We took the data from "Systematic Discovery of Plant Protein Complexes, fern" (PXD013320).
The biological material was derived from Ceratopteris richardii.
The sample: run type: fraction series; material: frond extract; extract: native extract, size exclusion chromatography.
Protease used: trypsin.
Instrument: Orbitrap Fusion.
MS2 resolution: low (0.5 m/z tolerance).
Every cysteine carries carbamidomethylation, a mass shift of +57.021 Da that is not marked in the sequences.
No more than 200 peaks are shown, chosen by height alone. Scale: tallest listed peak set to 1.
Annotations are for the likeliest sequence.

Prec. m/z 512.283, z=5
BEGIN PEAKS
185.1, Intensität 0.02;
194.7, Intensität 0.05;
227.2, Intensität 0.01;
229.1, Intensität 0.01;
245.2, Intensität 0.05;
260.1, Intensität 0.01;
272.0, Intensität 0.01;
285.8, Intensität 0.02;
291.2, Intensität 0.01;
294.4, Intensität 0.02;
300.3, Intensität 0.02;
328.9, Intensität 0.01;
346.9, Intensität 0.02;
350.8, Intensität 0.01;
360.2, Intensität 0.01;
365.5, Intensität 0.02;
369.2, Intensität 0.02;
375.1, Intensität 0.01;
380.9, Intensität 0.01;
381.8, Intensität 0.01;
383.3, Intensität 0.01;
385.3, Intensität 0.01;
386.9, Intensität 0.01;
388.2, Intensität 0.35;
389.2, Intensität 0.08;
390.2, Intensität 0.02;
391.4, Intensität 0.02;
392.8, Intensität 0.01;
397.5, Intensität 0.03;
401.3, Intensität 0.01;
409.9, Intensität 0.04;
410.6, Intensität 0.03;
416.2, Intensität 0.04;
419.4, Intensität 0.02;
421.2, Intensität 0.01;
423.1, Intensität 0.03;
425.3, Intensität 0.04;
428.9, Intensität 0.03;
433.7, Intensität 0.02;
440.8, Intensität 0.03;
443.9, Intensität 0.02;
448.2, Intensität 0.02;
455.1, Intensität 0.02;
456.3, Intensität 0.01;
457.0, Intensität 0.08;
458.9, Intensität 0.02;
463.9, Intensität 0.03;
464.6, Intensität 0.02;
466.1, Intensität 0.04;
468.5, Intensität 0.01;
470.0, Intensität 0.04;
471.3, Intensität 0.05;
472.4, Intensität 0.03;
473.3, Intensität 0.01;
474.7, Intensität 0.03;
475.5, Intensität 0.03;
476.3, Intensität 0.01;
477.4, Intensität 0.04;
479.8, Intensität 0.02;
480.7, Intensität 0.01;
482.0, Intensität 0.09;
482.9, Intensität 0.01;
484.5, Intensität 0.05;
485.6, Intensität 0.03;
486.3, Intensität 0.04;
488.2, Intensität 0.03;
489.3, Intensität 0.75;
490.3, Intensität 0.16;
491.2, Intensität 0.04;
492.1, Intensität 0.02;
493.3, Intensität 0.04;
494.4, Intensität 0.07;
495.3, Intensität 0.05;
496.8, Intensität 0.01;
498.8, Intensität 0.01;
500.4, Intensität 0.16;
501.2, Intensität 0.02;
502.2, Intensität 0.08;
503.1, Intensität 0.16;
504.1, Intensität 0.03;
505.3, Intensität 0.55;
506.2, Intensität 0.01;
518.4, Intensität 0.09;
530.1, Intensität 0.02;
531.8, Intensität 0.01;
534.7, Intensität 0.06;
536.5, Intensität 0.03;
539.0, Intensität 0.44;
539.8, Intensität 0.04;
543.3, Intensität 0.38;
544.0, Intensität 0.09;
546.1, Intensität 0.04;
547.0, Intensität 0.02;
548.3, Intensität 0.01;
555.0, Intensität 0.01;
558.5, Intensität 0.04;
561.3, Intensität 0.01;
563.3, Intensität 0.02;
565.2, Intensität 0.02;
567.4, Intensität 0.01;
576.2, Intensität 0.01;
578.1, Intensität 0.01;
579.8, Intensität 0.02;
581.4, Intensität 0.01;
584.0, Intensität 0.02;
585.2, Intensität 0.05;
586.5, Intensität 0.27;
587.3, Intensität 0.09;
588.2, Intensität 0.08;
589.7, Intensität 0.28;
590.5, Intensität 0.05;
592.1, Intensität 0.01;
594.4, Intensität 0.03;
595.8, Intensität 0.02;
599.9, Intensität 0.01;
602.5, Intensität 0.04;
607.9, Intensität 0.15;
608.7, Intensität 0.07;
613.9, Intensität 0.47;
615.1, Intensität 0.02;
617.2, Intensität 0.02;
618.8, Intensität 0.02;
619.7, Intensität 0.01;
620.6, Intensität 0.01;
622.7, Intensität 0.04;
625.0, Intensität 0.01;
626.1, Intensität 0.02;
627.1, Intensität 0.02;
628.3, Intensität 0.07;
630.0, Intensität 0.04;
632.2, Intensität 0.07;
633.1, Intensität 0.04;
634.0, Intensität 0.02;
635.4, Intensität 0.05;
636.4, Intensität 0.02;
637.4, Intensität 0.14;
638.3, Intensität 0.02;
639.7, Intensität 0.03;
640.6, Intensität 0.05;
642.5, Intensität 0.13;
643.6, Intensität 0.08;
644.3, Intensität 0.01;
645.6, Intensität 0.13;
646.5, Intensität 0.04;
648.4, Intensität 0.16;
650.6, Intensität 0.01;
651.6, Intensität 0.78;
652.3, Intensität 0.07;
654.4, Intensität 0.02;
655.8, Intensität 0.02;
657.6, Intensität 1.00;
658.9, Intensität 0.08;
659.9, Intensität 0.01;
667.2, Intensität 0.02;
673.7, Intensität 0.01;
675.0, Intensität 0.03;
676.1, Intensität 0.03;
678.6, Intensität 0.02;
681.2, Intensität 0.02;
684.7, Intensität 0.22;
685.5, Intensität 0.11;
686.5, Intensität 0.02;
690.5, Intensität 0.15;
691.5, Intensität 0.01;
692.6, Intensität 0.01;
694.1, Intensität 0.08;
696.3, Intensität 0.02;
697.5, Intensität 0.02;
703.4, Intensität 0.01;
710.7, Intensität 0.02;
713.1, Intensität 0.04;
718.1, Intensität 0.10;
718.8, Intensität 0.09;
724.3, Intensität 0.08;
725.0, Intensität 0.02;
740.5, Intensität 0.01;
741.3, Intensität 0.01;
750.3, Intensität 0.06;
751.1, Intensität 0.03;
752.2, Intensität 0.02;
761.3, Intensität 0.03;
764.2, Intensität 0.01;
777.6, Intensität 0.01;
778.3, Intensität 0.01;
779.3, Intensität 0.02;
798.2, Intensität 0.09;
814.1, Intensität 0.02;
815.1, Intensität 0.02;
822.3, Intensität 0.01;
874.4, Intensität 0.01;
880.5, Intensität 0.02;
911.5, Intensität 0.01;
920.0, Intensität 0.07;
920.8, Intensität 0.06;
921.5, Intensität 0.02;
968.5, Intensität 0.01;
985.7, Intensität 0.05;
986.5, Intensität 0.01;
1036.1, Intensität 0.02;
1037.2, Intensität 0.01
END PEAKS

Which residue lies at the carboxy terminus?
Lysine, symbol K.

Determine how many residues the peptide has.
Peptide length = 24 residues.

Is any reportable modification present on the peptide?
No.

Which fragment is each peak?
y4 388.2, y5 489.3, y11^2 586.5, y14^3 482.0, b11^2 587.3, b12^2 637.4, b15^3 543.3, b17^3 613.9, b18^3 657.6, b19^3 690.5, y4+i 389.2, y5+i 490.3

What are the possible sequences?
ALSDHHVLLEGTLLKPNMVTPGSK
Confidence: 98%
Next best: none

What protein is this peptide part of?
Fructose-bisphosphate aldolase (KP509_13G046200, A0A8T2TD91), residues 210 to 233.

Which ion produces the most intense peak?
For m/z 657.6, the assignment is b18^3: the first 18 residues (ALSDHHVLLEGTLLKPNM), charge 3+.

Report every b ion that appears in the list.
b11, b12, b15, b17, b18 and b19.

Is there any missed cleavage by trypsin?
Count: 0.